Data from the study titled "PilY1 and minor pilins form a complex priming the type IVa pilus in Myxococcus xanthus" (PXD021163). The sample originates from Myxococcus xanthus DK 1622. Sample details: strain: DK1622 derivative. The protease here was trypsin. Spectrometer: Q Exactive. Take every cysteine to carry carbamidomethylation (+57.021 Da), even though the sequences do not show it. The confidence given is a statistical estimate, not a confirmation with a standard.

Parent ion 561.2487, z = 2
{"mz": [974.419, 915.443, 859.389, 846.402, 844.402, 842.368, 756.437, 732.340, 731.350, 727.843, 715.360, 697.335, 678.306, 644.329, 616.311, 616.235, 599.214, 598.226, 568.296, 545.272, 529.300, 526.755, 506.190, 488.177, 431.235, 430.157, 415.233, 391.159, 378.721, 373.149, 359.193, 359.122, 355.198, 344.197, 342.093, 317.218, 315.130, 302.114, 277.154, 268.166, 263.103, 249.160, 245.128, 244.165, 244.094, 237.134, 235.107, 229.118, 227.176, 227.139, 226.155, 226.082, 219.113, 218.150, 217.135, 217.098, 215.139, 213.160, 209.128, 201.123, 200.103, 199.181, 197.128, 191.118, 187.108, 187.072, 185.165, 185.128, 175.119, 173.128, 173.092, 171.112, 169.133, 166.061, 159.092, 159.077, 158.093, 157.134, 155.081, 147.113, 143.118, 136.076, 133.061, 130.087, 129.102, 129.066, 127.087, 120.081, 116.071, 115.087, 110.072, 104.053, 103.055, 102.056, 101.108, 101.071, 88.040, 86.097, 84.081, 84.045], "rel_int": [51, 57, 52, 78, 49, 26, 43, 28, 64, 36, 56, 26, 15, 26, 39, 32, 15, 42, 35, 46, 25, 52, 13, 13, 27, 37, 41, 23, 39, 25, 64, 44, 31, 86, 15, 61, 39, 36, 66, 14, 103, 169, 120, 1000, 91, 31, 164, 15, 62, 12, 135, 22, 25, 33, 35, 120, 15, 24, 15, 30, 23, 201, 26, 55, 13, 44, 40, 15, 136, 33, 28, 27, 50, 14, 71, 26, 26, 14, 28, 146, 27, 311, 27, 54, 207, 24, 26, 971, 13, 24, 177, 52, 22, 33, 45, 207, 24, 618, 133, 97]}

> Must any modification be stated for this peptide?
No, none to report.

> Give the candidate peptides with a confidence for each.
#1 FDQDAWDPK - 99%

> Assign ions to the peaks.
147.113: y1, 244.165: y2, 359.193: y3, 545.272: y4, 616.311: y5, 859.389: y7, 974.419: y8, 263.103: b2, 391.159: b3, 506.190: b4, 129.102: y1-18, 130.087: y1-17, 226.155: y2-18, 227.139: y2-17, 842.368: y7-17, 373.149: b3-18, 488.177: b4-18, 235.107: a2, 315.130: int(QDA), 359.122: int(DQD), 430.157: int(DQDA), 84.045: imm(Q-17), 84.081: imm(K-17), 88.040: imm(D), 101.071: imm(Q), 101.108: imm(K), 120.081: imm(F), 159.092: imm(W)

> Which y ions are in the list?
y1, y2, y3, y4, y5, y7 and y8.